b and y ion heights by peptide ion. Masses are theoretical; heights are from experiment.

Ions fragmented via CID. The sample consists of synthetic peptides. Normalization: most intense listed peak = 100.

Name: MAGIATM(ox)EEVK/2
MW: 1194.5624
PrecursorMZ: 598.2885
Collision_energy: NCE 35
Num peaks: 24
203.085 8 b2
246.181 3 y2
260.106 15 b3
326.155 1 y5^2+
373.190 16 b4
375.224 1 y3
376.678 1 y6^2+
412.197 2 y7^2+
444.228 7 b5
468.739 1 y8^2+
497.250 9 y9^2+
504.266 4 y4
532.768 7 y10^2+
545.275 2 b6
651.302 7 y5
692.311 2 b7
752.349 34 y6
821.353 1 b8
823.387 100 y7
936.471 5 y8
950.396 4 b9
993.492 26 y9
1049.464 7 b10
1064.529 5 y10

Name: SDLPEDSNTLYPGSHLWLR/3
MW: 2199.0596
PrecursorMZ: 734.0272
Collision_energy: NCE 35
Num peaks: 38
237.645 3 y3^2+
288.203 12 y2
294.187 4 y4^2+
316.150 49 b3
362.716 5 y5^2+
406.232 4 y6^2+
413.203 7 b4
434.743 10 y7^2+
474.282 16 y3
483.269 70 y8^2+
542.246 4 b5
587.366 38 y4
621.343 28 y10^2+
657.273 47 b6
671.867 33 y11^2+
724.425 100 y5
728.888 4 y12^2+
744.305 6 b7
807.358 13 b15^2+
811.457 9 y6
829.918 70 y14^2+
858.348 13 b8
863.900 10 b16^2+
868.479 18 y7
894.439 78 y15^2+
956.939 15 b17^2+
959.395 6 b9
965.532 49 y8
999.508 56 y17^2+
1013.481 21 b18^2+
1057.021 17 y18^2+
1072.479 11 b10
1128.595 6 y9
1235.543 7 b11
1241.679 1 y10
1332.595 2 b12
1476.649 1 b14
1726.792 1 b16

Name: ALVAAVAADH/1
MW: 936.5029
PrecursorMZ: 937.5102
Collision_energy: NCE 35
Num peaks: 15
271.104 3 y2
284.197 4 b3
342.141 20 y3
355.234 15 b4
413.178 71 y4
426.271 80 b5
512.246 41 y5
525.340 89 b6
583.283 33 y6
596.377 100 b7
654.321 46 y7
667.414 82 b8
753.389 25 y8
782.441 88 b9
866.473 3 y9

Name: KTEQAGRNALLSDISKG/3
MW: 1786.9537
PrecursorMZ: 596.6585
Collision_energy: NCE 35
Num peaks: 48
180.100 1 b3^2+
204.134 4 y2
230.150 1 b2
244.129 1 b4^2+
260.142 1 y5^2+
291.166 7 y3
308.158 1 b6^2+
359.193 2 b3
360.200 1 y7^2+
386.209 3 b7^2+
404.250 21 y4
443.230 1 b8^2+
452.261 1 y9^2+
478.749 7 b9^2+
487.251 1 b4
509.282 1 y10^2+
519.277 4 y5
535.291 18 b10^2+
558.288 2 b5
587.333 3 y11^2+
591.833 1 b11^2+
606.309 8 y6
615.844 5 y12^2+
635.349 7 b12^2+
651.362 6 y13^2+
692.863 49 b13^2+
715.392 14 y14^2+
719.393 14 y7
749.405 38 b14^2+
771.411 7 b7
779.913 31 y15^2+
792.921 55 b15^2+
830.437 100 y16^2+
832.477 6 y8
856.968 1 b16^2+
885.454 1 b8
903.515 1 y9
956.491 1 b9
1017.557 1 y10
1069.575 1 b10
1173.659 1 y11
1182.659 1 b11
1230.680 1 y12
1269.691 1 b12
1301.717 1 y13
1384.718 1 b13
1429.776 1 y14
1497.802 1 b14

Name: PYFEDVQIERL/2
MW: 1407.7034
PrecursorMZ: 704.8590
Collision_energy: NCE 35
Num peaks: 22
261.123 24 b2
288.203 12 y2
408.192 14 b3
417.246 21 y3
501.267 1 y8^2+
530.330 29 y4
537.234 17 b4
574.801 5 y9^2+
639.312 53 b10^2+
652.261 32 b5
656.333 10 y10^2+
658.388 46 y5
751.330 14 b6
757.457 41 y6
872.484 47 y7
879.388 17 b7
992.472 13 b8
1001.526 44 y8
1121.515 12 b9
1148.595 100 y9
1277.616 1 b10
1311.658 10 y10

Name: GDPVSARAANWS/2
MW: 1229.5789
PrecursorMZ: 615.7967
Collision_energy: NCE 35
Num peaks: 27
173.056 1 b2
270.108 3 b3
292.129 10 y2
342.177 1 b7^2+
369.177 7 b4
388.196 4 y7^2+
406.172 9 y3
413.214 1 b9^2+
456.209 8 b5
470.236 3 b10^2+
477.209 7 y4
481.246 2 y9^2+
527.246 7 b6
529.773 100 y10^2+
548.246 8 y5
563.275 77 b11^2+
587.286 8 y11^2+
683.347 8 b7
704.347 5 y6
754.384 6 b8
775.385 8 y7
825.421 31 b9
862.417 21 y8
939.464 24 b10
961.485 3 y9
1058.538 1 y10
1125.544 1 b11

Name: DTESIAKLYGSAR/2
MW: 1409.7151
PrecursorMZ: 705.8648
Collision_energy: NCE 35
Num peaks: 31
217.082 5 b2
246.156 1 y2
333.188 4 y3
346.124 3 b3
373.190 2 b7^2+
390.210 20 y4
429.732 1 b8^2+
433.157 11 b4
433.248 11 y8^2+
489.790 2 y9^2+
511.264 3 b9^2+
533.306 41 y10^2+
546.241 4 b5
553.273 62 y5
583.290 1 b11^2+
597.828 16 y11^2+
617.278 8 b6
618.809 1 b12^2+
648.351 66 y12^2+
666.357 75 y6
745.373 2 b7
794.452 59 y7
858.457 21 b8
865.489 100 y8
978.573 16 y9
1021.520 8 b9
1065.605 13 y10
1078.542 2 b10
1165.573 1 b11
1194.648 4 y11
1236.611 1 b12

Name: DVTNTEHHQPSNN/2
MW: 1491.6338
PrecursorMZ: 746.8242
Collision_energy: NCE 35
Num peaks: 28
247.104 3 y2
316.150 2 b3
334.136 2 y3
417.186 1 y7^2+
430.193 1 b4
431.188 45 y4
531.241 2 b5
531.734 4 b9^2+
532.231 4 y9^2+
559.247 7 y5
580.260 2 b10^2+
589.253 9 y10^2+
639.777 10 y11^2+
660.284 8 b6
680.797 40 b12^2+
689.311 14 y12^2+
696.306 23 y6
797.342 4 b7
833.365 7 y7
934.401 16 b8
962.407 3 y8
1062.460 100 b9
1063.455 22 y9
1159.513 1 b10
1177.498 1 y10
1246.545 1 b11
1278.546 1 y11
1360.588 1 b12

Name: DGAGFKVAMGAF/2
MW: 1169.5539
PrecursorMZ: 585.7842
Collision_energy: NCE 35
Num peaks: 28
166.086 4 y1
173.056 1 b2
237.123 2 y2
244.093 3 b3
294.145 5 y3
301.114 3 b4
338.177 1 b7^2+
362.197 14 y7^2+
425.185 10 y4
439.215 4 b9^2+
448.183 11 b5
464.241 2 y9^2+
467.726 6 b10^2+
496.222 8 y5
503.245 68 b11^2+
528.271 13 y11^2+
576.278 100 b6
595.291 4 y6
675.346 7 b7
723.386 19 y7
746.383 14 b8
870.454 3 y8
877.424 20 b9
927.476 9 y9
934.445 6 b10
998.513 1 y10
1005.482 39 b11
1055.534 1 y11

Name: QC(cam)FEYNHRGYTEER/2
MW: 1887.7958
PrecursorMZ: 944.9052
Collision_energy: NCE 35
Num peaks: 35
289.096 1 b2
304.162 49 y2
433.204 5 y3
436.165 2 b3
490.190 1 b7^2+
524.252 11 y8^2+
534.252 10 y4
565.208 6 b4
568.241 1 b8^2+
581.273 5 y9^2+
662.805 100 y10^2+
678.283 1 b10^2+
697.315 11 y5
727.326 7 y11^2+
728.271 4 b5
754.337 65 y6
793.328 3 b12^2+
800.861 24 y12^2+
842.314 4 b6
857.849 24 b13^2+
880.876 19 y13^2+
910.438 29 y7
979.373 5 b7
1047.497 11 y8
1135.474 13 b8
1161.540 4 y9
1192.495 2 b9
1324.603 9 y10
1355.559 7 b10
1453.646 1 y11
1456.606 1 b11
1585.649 65 b12
1600.714 1 y12
1714.691 45 b13
1760.745 1 y13

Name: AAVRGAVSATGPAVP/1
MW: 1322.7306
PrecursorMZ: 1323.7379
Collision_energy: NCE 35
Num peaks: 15
398.251 3 b4
440.250 1 y5
455.272 3 b5
526.310 1 b6
612.335 1 y7
625.378 2 b7
712.410 6 b8
783.447 1 b9
884.495 1 b10
941.516 7 b11
1038.569 2 b12
1082.595 10 y12
1109.606 6 b13
1181.664 100 y13
1208.675 6 b14